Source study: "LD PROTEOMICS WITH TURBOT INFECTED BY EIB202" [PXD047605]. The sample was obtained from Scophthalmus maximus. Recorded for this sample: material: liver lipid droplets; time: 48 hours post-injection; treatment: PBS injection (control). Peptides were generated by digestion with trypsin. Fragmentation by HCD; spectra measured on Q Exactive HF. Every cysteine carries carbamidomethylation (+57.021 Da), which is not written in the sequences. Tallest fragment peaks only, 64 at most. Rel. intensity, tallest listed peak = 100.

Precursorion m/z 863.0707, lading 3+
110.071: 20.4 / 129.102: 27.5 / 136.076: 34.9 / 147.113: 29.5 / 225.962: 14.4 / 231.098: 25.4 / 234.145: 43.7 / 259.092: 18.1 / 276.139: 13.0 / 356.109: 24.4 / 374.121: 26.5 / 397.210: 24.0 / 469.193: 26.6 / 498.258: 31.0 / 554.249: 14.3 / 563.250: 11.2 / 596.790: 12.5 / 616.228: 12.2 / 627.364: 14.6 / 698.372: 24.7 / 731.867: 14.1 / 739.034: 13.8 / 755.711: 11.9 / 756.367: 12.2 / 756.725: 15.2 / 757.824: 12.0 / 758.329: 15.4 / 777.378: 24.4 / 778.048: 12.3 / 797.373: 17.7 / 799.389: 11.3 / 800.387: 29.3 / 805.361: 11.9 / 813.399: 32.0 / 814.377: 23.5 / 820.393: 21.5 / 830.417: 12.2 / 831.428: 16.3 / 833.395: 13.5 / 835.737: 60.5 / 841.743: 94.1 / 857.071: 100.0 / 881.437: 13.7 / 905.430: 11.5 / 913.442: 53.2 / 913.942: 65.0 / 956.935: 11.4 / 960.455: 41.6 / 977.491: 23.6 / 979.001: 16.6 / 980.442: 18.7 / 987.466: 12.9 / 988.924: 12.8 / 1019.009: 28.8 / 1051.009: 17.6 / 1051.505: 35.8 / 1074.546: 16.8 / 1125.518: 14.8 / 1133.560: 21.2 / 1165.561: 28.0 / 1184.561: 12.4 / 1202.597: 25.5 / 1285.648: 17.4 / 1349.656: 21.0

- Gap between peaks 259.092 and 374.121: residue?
  Peak-to-peak difference 115.029; matches aspartate (D), residue mass 115.027.

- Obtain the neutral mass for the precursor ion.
  Multiplying (m/z − 1.00728) by 3 gives a neutral mass of 2586.190 Da.

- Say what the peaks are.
  147.113 -> y1; 234.145 -> y2; 397.210 -> y3; 498.258 -> y4; 698.372 -> y6; 813.399 -> y7; 960.455 -> y8; 1202.597 -> y10; 1349.656 -> y11; 731.867 -> y12(2+); 800.387 -> y13(2+); 913.442 -> y15(2+); 977.491 -> y16(2+); 1051.009 -> y17(2+); 259.092 -> b2; 374.121 -> b3; 563.250 -> b9(2+); 757.824 -> b12(2+); 814.377 -> b13(2+); 988.924 -> b16(2+); 129.102 -> y1-H2O; 881.437 -> y15-CH4SO(2+); 1019.009 -> y17-CH4SO(2+); 356.109 -> b3-H2O; 469.193 -> b4-H2O; 616.228 -> b5-H2O; 554.249 -> b9-H2O(2+); 805.361 -> b13-H2O(2+); 231.098 -> a2; 841.743 -> precursor-CH4SO(3+); 857.071 -> precursor-H2O(3+); 276.139 -> internal-M[+15.9949]K; 110.071 -> Imm-H; 136.076 -> Imm-Y; 758.329 -> b12(2+) iso1; 913.942 -> y15(2+) iso1; 1051.505 -> y17(2+) iso1

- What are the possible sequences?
  EEDIM[+15.9949]KPEHIM[+15.9949]ELFDSITYSK
Probability correct: 99%

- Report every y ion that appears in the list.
  y1, y2, y3, y4, y6, y7, y8, y10, y11, y12, y13, y15, y16 and y17.

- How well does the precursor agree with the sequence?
  theoretical_mz=863.0696; error=+1.3 ppm.

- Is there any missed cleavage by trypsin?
  Missed sites: 0.